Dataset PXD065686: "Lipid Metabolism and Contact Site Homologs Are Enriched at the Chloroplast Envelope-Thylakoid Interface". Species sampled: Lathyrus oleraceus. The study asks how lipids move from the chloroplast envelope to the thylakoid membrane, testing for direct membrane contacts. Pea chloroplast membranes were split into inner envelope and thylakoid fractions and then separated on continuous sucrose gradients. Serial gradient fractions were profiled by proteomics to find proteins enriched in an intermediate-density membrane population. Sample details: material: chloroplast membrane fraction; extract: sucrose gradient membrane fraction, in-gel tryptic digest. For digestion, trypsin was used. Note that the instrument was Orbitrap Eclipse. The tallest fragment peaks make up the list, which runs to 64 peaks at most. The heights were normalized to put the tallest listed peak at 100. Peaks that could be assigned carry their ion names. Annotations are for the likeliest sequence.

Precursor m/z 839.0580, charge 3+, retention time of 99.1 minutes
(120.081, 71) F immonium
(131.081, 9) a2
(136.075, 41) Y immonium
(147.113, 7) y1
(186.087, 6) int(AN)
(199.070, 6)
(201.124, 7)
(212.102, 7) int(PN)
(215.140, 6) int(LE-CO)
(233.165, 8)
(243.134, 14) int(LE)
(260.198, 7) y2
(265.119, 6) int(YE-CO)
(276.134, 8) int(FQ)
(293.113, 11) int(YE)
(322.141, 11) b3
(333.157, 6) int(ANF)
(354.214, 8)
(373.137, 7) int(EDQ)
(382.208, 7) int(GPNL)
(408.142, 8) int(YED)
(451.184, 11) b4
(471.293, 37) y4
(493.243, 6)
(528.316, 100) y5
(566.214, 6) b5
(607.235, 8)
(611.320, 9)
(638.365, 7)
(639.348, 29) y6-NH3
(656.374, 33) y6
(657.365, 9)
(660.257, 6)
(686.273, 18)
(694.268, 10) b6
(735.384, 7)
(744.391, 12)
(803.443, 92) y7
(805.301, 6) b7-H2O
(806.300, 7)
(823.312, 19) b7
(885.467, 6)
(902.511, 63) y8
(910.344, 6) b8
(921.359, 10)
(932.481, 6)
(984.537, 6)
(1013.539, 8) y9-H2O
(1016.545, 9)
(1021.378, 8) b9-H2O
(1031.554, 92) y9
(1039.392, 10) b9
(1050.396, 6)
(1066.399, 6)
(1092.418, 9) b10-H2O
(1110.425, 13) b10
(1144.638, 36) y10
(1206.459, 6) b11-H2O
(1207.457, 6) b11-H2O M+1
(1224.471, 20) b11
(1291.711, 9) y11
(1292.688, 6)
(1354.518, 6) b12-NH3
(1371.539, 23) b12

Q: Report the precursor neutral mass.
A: Neutral mass: 2514.152 Da; formula: (m/z − 1.00728) × 3.

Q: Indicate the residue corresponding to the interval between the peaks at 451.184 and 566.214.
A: The difference is 115.030, which corresponds to aspartate (D), residue mass 115.027.

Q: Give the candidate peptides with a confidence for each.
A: SAYEDQESEANFLEVFQGPNLK (secure)

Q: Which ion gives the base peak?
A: It is y5 at m/z 528.316: the last 5 residues (GPNLK), charge 1+.

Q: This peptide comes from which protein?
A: Major facilitator superfamily (MFS) profile domain-containing protein (KIW84_075686, A0A9D4VW02, Pisum sativum), residues 331 to 352.

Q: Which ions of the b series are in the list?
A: b3, b4, b5, b6, b7, b8, b9, b10, b11 and b12.